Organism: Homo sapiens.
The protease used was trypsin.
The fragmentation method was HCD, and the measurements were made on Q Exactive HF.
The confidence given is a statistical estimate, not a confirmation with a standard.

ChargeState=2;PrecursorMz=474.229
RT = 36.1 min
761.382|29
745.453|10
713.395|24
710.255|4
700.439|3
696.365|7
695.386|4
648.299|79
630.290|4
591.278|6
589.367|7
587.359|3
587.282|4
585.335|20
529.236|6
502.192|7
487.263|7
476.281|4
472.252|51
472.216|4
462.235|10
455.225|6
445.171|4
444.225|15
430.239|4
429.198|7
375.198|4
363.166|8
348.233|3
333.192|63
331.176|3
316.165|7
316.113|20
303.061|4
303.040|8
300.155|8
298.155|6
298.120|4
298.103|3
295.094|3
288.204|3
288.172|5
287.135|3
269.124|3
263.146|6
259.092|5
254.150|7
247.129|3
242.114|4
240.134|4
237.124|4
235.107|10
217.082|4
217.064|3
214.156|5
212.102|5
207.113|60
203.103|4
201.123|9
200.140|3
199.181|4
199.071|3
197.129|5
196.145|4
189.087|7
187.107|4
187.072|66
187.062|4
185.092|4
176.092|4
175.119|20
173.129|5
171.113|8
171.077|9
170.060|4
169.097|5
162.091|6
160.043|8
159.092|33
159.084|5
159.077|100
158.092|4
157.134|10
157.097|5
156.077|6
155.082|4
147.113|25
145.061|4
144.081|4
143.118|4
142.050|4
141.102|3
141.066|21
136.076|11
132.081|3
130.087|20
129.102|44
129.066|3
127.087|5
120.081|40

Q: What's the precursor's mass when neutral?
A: In daltons, 946.443, from (m/z − 1.00728) × 2.

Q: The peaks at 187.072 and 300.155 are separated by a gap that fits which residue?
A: The gap is 113.083, which matches leucine or isoleucine (L/I), residue mass 113.084.

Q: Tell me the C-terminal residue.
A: Lysine, symbol K.

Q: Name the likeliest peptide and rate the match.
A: DALGEEWK
Est. probability: 99%

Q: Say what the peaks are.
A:
  129.102 y1-18
  130.087 y1-17
  143.118 internal LG-28
  147.113 y1
  159.077 a2
  159.092 imm. W
  171.113 internal LG
  187.072 b2
  259.092 internal EE
  287.135 y4-18^2
  298.103 internal GEE-18
  300.155 b3
  316.113 internal GEE
  316.165 y2-17
  333.192 y2
  429.198 internal LGEE
  444.225 y3-18
  445.171 internal EEW
  462.235 y3
  502.192 internal GEEW
  591.278 y4
  630.290 y5-18
  648.299 y5
  761.382 y6

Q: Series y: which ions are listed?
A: y1, y2, y3, y4, y5 and y6.